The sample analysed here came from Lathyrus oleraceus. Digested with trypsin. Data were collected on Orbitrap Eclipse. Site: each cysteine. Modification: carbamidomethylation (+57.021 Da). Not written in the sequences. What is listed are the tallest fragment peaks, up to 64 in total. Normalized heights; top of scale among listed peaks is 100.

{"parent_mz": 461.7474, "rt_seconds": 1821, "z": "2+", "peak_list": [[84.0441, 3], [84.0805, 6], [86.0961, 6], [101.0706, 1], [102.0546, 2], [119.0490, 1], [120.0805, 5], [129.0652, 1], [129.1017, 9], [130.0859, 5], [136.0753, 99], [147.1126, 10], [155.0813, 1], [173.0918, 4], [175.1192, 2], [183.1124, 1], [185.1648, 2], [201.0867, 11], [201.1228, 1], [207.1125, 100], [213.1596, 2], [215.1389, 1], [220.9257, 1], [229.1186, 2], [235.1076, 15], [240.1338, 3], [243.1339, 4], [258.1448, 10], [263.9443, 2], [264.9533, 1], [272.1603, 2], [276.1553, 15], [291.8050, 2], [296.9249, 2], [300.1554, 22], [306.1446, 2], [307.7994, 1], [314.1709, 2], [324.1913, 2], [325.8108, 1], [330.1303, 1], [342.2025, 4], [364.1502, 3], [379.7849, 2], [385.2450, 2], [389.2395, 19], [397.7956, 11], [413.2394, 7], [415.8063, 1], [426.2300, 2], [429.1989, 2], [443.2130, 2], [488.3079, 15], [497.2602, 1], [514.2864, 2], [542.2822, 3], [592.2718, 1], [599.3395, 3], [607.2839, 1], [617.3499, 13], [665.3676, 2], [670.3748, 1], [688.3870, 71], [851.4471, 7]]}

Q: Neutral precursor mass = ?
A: The m/z less the proton mass (1.00728), all multiplied by 2, is 921.480 Da.

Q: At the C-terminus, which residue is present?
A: Lysine (K)

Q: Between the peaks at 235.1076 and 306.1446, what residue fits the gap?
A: The gap comes to 71.0370. The residue that fits is alanine (A), residue mass 71.0371.

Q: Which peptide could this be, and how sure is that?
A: AYAEVLEK
How sure: almost certain, 99%
Alternatives: nothing close

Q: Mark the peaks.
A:
m/z 84.0441: immonium E-18
m/z 84.0805: immonium K-17
m/z 86.0961: immonium L/I
m/z 102.0546: immonium E
m/z 129.1017: y1-18
m/z 130.0859: y1-17
m/z 136.0753: immonium Y
m/z 147.1126: y1
m/z 173.0918: AE-28 internal
m/z 185.1648: VL-28 internal
m/z 201.0867: AE internal
m/z 201.1228: EV-28 internal
m/z 207.1125: a2
m/z 213.1596: VL internal
m/z 215.1389: LE-28 internal
m/z 229.1186: EV internal
m/z 235.1076: b2
m/z 243.1339: LE internal
m/z 258.1448: y2-18
m/z 276.1553: y2
m/z 300.1554: AEV internal
m/z 306.1446: b3
m/z 324.1913: EVL-18 internal
m/z 342.2025: EVL internal
m/z 364.1502: YAE internal
m/z 389.2395: y3
m/z 413.2394: AEVL internal
m/z 426.2300: y7(2+)
m/z 488.3079: y4
m/z 599.3395: y5-18
m/z 617.3499: y5
m/z 670.3748: y6-18
m/z 688.3870: y6
m/z 851.4471: y7

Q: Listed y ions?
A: y1, y2, y3, y4, y5, y6 and y7.

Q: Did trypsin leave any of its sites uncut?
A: Missed sites: 0.

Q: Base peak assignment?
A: m/z 207.1125 is assigned as a2, that is, the first 2 residues (AY), charge 1+, minus CO.